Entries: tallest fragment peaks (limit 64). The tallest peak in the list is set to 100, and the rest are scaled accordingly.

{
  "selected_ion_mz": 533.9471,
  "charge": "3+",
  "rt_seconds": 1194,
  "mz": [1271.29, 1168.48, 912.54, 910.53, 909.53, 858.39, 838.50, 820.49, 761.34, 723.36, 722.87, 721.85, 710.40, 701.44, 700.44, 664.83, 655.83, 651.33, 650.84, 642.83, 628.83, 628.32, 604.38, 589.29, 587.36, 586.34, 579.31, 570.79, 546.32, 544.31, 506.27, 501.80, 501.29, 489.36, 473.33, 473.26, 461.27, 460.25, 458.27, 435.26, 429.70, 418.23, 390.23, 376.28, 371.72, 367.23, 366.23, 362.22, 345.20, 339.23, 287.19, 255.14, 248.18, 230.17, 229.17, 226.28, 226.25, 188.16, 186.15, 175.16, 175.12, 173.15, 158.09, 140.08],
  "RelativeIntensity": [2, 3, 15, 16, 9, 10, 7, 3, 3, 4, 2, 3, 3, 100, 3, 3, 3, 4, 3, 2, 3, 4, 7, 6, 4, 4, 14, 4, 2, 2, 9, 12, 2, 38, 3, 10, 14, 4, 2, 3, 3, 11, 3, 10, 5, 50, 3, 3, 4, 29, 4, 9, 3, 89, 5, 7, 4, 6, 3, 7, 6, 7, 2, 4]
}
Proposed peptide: (+229.16)-DQLRPGDESTPR
Est. probability: 0.90
Mods: a TMT 6/10/11-plex tag on the N-terminus
Formula: C63[13C]4H111N20[15N]O24
Share of listed intensity explained: 29%
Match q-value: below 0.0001
Protein match: Capping protein-inhibiting regulator of actin dynamics (CRACD, Q6ZU35)
Residues: 689-700
Protein's organism: Homo sapiens
Order taken from the database: G6-D7, S9-T10
Ions assigned:
* 158.09 = y1-NH3
* 175.12 = y1
* 230.17 = intact tag
* 255.14 = y2-NH3
* 345.20 = b1
* 371.72 = b4^2
* 429.70 = y8^2
* 460.25 = y4
* 473.26 = b2
* 506.27 = b7^2
* 570.79 = b8^2
* 586.34 = b3
* 589.29 = y5
* 628.32 = y11^2
* 655.83 = b10-H2O^2
* 664.83 = b10^2
* 761.34 = y7
* 858.39 = y8

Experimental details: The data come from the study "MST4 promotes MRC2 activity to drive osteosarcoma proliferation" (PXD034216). The sample is from Homo sapiens. Conditions of this sample: strain: SaOS-2; material: osteosarcoma cells; tmt mix: MST4 overexpression and empty vector control, three replicates each. Digestion: trypsin. Acquired on Orbitrap Fusion with HCD.